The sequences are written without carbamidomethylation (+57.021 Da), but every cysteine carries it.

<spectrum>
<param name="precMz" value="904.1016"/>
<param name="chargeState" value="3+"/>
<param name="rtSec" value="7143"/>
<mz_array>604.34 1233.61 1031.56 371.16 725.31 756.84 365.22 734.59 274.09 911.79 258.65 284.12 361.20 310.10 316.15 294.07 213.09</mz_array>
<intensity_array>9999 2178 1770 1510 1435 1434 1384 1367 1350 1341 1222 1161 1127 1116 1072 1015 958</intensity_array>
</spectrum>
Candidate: SLDPDASLTSFDEVDSGEQLPAAFAK (confidence 0.60) or something else (confidence 0.40)
Observed mass: 2709.283 Da
Assigned peaks: y3 +FAK (365.22) | y6 +PAA (604.34) | y10 (1031.56) | y12 +DS (1233.61) | b3 +SLD (316.15) | int(DP) (213.09) | int(PDA) (284.12)

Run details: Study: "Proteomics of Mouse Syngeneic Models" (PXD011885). Source organism: Mus musculus. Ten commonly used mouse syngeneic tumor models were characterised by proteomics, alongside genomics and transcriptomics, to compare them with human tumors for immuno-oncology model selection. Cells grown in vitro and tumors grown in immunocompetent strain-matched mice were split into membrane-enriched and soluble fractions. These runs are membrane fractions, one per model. Lysis in 100 mM sodium carbonate; 20,000 g pellet as membrane fraction solubilised in RIPA; FASP digestion with trypsin/LysC; nano-LC C18 EASY-Spray column on Q Exactive, label-free (LFQ). Sample conditions: strain: RENCA; tumor type: renal cancer; extract: membrane-enriched fraction. Proteolytic enzyme: trypsin. The instrument in this experiment was Q Exactive; ions were fragmented by HCD.